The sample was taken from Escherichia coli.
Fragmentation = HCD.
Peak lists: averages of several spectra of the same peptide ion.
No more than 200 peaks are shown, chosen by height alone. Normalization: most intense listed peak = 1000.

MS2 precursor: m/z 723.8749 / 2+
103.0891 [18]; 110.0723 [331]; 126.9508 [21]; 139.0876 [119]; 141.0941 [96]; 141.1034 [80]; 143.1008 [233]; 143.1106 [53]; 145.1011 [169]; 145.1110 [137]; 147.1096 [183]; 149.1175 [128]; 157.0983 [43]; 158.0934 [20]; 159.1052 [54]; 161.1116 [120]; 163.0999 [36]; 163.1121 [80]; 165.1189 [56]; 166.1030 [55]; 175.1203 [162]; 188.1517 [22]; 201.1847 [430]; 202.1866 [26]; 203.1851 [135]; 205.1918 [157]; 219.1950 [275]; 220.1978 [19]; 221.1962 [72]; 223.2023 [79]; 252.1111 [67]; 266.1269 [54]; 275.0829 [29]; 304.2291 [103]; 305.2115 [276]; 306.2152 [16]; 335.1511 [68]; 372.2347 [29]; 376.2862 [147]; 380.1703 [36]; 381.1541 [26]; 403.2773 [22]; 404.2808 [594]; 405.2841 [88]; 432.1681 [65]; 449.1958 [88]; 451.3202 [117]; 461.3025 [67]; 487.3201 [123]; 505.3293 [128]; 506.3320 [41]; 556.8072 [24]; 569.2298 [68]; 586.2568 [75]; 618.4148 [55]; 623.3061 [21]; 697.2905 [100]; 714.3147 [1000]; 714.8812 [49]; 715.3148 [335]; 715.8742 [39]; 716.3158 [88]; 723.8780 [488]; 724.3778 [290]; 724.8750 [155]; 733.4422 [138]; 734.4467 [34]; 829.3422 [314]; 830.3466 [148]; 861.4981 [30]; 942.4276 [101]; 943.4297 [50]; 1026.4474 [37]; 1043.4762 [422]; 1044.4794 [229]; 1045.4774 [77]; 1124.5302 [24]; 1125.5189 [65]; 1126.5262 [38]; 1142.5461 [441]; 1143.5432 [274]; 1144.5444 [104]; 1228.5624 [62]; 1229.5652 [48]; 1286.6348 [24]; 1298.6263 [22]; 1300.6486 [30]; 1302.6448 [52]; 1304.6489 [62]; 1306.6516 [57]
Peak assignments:
175.1203	y1 +R
335.1511	y2 +C(+57.02)
449.1958	y3 +N
586.2568	y4 +H
714.3147	y6 +GA
829.3422	y7 +N(+0.98)
942.4276	y8 +I
1043.4762	y9 +T
404.2808	b1 +(+304.21)-V
505.3293	b2 +T
618.4148	b3 +I
733.4422	b4 +N(+0.98)
861.4981	b6 +GA
556.8072	b8++ +HN
158.0934	y1-NH3
432.1681	y3-NH3
569.2298	y4-NH3
697.2905	y6-NH3
1026.4474	y9-NH3
487.3201	b2-H2O
376.2862	a1
714.8812	p-H2O++
723.8780	p++
252.1111	int(HN)
266.1269	int(GAH)
275.0829	int(NC(+57.02))
380.1703	int(GAHN)
381.1541	int(N(+0.98)GAH)
110.0723	H immonium
305.2115	intact tag
306.2152	intact tag isotope
405.2841	b1 isotope
506.3320	b2 isotope
715.3148	y6 isotope
716.3158	y6 2nd isotope
724.3778	p++ isotope
724.8750	p++ 2nd isotope
734.4467	b4 isotope
830.3466	y7 isotope
943.4297	y8 isotope
1044.4794	y9 isotope
1045.4774	y9 2nd isotope
Candidate sequences:
1. (+304.21)-VTIN(+0.98)GAHNC(+57.02)R: near certain
Formula: C52[13C]7H99N20[15N]O19S
Calculated monoisotopic mass: 1445.7352 Da
Protein: Nucleoid-associated protein YbaB (ybaB, P0A8B5)
Organism: Escherichia coli